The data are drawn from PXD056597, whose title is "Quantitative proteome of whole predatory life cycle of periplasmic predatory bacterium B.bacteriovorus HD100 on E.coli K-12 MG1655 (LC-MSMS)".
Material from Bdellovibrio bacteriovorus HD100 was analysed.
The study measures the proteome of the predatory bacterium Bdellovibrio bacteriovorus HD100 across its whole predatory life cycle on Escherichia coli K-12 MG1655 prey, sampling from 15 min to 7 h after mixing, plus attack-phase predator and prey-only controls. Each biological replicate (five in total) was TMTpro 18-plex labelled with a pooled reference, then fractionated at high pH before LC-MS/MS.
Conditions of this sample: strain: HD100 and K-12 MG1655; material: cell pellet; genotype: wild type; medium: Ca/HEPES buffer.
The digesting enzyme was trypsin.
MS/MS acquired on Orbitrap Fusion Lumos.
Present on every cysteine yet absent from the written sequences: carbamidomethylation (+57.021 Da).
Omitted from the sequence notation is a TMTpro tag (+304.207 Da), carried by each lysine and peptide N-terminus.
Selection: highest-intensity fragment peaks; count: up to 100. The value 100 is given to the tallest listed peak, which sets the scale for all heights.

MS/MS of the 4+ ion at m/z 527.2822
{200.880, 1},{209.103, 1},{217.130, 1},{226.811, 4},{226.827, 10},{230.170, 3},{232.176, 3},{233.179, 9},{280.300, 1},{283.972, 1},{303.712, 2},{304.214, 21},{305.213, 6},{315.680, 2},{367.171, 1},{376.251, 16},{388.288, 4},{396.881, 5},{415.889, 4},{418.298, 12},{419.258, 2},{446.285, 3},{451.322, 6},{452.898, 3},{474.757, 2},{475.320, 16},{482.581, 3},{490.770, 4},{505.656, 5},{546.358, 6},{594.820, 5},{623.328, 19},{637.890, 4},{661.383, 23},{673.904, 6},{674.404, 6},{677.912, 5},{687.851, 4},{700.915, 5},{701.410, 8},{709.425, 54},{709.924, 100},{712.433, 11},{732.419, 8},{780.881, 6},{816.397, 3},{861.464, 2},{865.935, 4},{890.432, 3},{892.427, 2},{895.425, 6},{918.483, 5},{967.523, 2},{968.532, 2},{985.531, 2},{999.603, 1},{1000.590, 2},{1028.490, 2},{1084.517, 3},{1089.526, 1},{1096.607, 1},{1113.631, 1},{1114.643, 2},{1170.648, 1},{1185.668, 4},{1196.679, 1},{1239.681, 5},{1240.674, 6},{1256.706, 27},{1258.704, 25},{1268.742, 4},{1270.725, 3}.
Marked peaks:
661.383,b4
304.214,y2++
623.328,y8++
475.320,b2
376.251,b1
732.419,b5
780.881,y11++
546.358,b3
305.213,cleaved tag
918.483,b7
396.881,y7+++
594.820,y7++
687.851,y9++
865.935,y13++
415.889,y8+++
490.770,y5++
816.397,y12++
482.581,y10+++
861.464,b6
Potential peptides:
1. AVADAEGHAEEDKR - very high
Modifications: only the fixed ones
Elemental formula: C76[13C]14H146N22[15N]4O31
Precursor error: -0.1 ppm
Matched intensity: 29%
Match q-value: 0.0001
Protein: Chaperone protein DnaK (dnaK, Q6MNF8)
Residues: 507-520